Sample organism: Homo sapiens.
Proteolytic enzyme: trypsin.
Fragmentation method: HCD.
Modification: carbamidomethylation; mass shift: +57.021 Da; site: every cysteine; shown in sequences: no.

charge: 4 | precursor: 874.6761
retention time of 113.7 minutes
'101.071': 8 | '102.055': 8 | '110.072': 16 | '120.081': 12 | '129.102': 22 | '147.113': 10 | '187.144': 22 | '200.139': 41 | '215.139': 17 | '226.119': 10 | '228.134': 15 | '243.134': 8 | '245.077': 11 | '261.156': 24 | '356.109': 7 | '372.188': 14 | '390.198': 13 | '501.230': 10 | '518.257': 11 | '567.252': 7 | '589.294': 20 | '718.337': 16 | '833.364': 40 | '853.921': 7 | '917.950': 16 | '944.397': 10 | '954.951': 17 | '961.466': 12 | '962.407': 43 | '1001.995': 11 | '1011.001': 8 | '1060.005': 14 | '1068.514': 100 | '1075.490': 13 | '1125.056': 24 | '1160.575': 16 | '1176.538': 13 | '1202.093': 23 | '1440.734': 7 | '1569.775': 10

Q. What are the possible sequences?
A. NISEIRELENIEEHQSVDIATLEDEAQENK (prob. 99%)

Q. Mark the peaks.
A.
- 101.07: imm(Q)
- 102.06: imm(E)
- 110.07: imm(H)
- 129.10: y1-H2O
- 147.11: y1
- 187.14: internal-TL-CO
- 200.14: a2
- 215.14: internal-TL
- 228.13: b2
- 243.13: internal-EI
- 245.08: internal-ED
- 261.16: y2
- 372.19: y3-H2O
- 390.20: y3
- 501.23: y4-NH3
- 518.26: y4
- 589.29: y5
- 718.34: y6
- 833.36: y7
- 853.92: b14++
- 917.95: b15++
- 944.40: y8-H2O
- 954.95: y17-H2O++
- 961.47: b16++
- 962.41: y8
- 1002.00: b17-H2O++
- 1011.00: b17++
- 1060.01: b18-NH3++
- 1068.51: b18++
- 1075.49: y9
- 1125.06: b19++
- 1160.58: b20++
- 1176.54: y10
- 1202.09: b21-H2O++
- 1440.73: b12
- 1569.78: b13

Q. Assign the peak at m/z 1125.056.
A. m/z 1125.056 represents b19++, namely the first 19 residues (NISEIRELENIEEHQSVDI), charge 2+.

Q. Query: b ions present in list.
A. b2, b12, b13, b14, b15, b16, b17, b18, b19 and b20.

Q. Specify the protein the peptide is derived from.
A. Structural maintenance of chromosomes protein 6 (SMC6, Q96SB8), residues 720 to 749.